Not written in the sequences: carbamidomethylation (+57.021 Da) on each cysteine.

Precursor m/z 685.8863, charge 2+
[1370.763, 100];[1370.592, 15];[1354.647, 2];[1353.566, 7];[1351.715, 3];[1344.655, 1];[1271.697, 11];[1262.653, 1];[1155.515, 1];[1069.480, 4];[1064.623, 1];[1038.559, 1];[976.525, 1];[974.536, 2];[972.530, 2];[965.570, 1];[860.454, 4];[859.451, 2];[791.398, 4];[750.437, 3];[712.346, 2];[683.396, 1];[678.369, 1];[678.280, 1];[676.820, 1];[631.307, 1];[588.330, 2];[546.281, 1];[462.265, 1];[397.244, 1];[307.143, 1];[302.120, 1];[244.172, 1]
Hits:
1. VPK(lac)GEVGLLVCK 0.35
2. something unlisted 0.65
Fragment assignments: 307.14 y2, 974.54 y9, 1271.70 y11, 397.24 b3, 965.57 b9, 1064.62 b10, 1370.76 precursor

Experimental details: Organism(s): Mus musculus. The sample: material: kidney. Cleavage enzyme: trypsin. Instrument of acquisition: timsTOF Pro. Charge deconvolution was applied to those fragments whose charge was readable.